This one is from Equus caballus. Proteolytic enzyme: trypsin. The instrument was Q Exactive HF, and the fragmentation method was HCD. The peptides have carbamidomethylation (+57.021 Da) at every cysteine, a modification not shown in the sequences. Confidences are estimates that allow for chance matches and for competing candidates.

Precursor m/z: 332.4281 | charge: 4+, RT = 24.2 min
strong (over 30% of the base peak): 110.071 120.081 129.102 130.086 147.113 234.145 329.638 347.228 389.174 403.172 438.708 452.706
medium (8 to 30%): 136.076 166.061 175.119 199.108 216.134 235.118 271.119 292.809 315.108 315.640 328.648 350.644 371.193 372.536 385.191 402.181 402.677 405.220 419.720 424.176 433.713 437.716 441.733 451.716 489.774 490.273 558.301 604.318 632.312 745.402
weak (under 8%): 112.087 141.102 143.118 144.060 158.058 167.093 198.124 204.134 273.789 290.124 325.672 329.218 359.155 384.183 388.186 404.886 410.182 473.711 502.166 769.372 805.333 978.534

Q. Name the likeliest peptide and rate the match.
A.
1. NPHNDRFVLSK - 99%

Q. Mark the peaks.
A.
immonium H 110.07
immonium R-NH3 112.09
immonium F 120.08
y1-H2O 129.10
y1-NH3 130.09
y1 147.11
y2-H2O 216.13
y2 234.15
y3-H2O 329.22
y3 347.23
b6-NH3++ 359.16
y9+++ 372.54
y10+++ 404.89
y10+++ 13C 405.22
y8++ 489.77
y9++ 558.30
y8 978.53

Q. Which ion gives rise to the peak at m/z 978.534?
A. You are looking at y8 at m/z 978.534, which corresponds to the last 8 residues (NDRFVLSK), charge 1+.

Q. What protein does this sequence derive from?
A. Transketolase (TKT, A0A9L0SW60), residues 65 to 75.

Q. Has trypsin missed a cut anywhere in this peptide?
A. n = 1; after R6.

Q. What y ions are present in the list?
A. y1, y2, y3, y8, y9 and y10.